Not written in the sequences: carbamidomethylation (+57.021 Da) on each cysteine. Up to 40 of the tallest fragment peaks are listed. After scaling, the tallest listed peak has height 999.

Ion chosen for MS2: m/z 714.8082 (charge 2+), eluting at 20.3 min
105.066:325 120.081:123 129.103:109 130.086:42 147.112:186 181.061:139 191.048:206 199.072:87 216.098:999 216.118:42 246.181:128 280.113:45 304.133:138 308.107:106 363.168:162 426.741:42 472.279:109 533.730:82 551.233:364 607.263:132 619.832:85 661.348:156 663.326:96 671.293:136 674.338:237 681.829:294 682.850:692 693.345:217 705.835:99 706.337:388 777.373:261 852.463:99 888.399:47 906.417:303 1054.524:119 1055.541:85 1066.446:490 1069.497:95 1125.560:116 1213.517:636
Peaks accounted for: 216.10 b2, 1213.52 y10, 1066.45 y9, 906.42 y8, 777.37 y7, 147.11 y1, 363.17 b3, 671.29 y11^2+, 607.26 y10^2+, 246.18 y2, 120.08 immonium F, 129.10 y1-18, 308.11 internal-FC, 663.33 y6, 199.07 b2-17, 533.73 y9^2+, 888.40 y8-18, 280.11 internal-FC-28, 130.09 y1-17
Best hit: SQFCENSNDTVK
Confidence: confident
Calculated monoisotopic mass: 1427.5987 Da
Precursor mass error: +2.2 ppm
Share of listed intensity explained: 51%
Backbone bonds with an ion: 8 of 11
Protein match: Protein NPAT (NPAT, Q14207)
Residues: 548-559
Protein's organism: Homo sapiens
Observed mass: 1427.602 Da
Order not fixed by the main ion series: S7-T10

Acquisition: The analysed material came from Homo sapiens. Sample conditions: strain: U2OS; treatment: hydroxyurea; time: 2 h; extract: His10-SUMO-2 conjugate purification (denaturing). Proteins were digested with trypsin. Fragmented using HCD.